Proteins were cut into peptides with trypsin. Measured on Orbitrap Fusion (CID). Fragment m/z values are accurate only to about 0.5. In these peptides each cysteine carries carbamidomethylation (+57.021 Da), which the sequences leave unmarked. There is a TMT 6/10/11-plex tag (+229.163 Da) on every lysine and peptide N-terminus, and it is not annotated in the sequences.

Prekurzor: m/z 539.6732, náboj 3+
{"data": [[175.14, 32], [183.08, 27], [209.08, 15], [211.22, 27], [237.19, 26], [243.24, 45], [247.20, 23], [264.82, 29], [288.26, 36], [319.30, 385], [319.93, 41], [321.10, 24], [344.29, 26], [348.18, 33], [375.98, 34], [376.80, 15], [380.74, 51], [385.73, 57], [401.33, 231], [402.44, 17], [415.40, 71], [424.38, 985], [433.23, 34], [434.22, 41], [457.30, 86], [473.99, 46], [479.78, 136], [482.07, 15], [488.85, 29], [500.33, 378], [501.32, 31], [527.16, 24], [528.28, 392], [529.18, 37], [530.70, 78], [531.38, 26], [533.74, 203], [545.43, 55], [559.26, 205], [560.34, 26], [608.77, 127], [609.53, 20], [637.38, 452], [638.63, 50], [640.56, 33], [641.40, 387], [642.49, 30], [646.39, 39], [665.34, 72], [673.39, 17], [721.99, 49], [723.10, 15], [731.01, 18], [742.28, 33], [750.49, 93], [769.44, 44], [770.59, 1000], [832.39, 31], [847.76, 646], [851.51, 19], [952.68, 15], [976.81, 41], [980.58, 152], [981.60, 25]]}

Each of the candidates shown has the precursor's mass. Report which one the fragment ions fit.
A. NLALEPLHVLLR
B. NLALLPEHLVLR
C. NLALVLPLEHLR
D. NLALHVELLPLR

NLALEPLHVLLR, option A. b and y ions that find a matching peak: 23 for A, 17 for B, 12 for C and 14 for D.

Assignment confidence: 0.99
Fragment ions: b5 (770.59), y7(2+) (424.38), y5 (637.38), b3 (528.28), b4 (641.40), y5(2+) (319.30), y4 (500.33), y3 (401.33), b8(2+) (559.26), precursor-18(3+) (533.74), b7 (980.58), y8-18(2+) (479.78), b9(2+) (608.77), y6 (750.49), b2 (457.30), y9(2+) (545.43), b11(2+) (721.99), b6(2+) (434.22), b3 isotope (529.18), y2 (288.26), y6(2+) (375.98), y1 (175.14), y4 isotope (501.32), b4 isotope (642.49), y8(2+) (488.85), b1 (344.29), b7 isotope (981.60), y3 isotope (402.44)